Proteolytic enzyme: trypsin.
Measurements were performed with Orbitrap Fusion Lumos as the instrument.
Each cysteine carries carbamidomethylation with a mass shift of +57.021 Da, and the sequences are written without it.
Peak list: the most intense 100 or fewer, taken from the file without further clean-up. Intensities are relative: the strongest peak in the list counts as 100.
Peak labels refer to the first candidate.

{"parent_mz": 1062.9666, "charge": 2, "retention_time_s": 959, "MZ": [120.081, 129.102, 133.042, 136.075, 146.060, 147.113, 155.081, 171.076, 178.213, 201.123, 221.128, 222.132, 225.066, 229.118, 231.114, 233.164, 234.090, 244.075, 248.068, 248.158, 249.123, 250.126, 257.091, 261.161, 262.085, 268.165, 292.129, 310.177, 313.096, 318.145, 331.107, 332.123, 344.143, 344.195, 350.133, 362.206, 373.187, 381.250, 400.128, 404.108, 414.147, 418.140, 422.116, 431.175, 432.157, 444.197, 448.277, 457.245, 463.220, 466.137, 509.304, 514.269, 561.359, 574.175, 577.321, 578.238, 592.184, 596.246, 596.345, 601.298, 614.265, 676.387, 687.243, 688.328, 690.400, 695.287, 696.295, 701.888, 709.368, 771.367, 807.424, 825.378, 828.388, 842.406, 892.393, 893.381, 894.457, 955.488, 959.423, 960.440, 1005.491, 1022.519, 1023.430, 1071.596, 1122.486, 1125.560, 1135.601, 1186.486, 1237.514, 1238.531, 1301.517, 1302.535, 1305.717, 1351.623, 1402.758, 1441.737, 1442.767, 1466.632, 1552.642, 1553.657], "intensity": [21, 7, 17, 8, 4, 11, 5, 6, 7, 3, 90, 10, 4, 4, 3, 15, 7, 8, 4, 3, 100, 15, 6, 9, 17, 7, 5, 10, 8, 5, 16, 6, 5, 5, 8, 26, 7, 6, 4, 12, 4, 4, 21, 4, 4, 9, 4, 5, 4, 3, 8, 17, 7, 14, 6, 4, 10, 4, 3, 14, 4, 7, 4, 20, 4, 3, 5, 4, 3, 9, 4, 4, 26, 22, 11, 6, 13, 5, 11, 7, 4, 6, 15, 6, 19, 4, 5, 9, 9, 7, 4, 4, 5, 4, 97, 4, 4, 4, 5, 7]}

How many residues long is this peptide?
Peptide length = 18 residues.

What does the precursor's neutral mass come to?
The expression (m/z − 1.00728) × 2 evaluates to 2123.919 Da.

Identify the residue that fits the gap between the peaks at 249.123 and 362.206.
Difference 113.083, in line with leucine or isoleucine (L/I) (residue mass 113.084).

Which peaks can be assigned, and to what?
imm F = 120.081, y1-H2O = 129.102, imm Y = 136.075, y1 = 147.113, a2 = 221.128, a2+i = 222.132, b2-H2O = 231.114, b2 = 249.123, b2+i = 250.126, int(SGF) = 292.129, y2 = 310.177, int(FSD-H2O) = 332.123, int(DLD) = 344.143, b3-H2O = 344.195, int(FSD) = 350.133, b3 = 362.206, int(SDLD) = 431.175, y3 = 457.245, int(IFSD) = 463.220, y4 = 514.269, y5 = 601.298, y6 = 688.328, y7-CH4SO = 771.367, y8-CH4SO = 828.388, y8 = 892.393, y9-CH4SO = 959.423, y9 = 1023.430, y10-CH4SO = 1122.486, y10 = 1186.486, y11-CH4SO = 1237.514, y11 = 1301.517

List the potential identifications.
{"TFIFSDLDYMGM(ox)SSGFYK": 0.95, "TFIFSDLDYM(ox)GMSSGFYK": 0.05}

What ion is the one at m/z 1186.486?
The peak at m/z 1186.486 is y10: the last 10 residues (YMGMSSGFYK), charge 1+.

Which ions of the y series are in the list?
y1, y2, y3, y4, y5, y6, y8, y9, y10 and y11.

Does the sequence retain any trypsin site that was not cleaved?
No missed sites.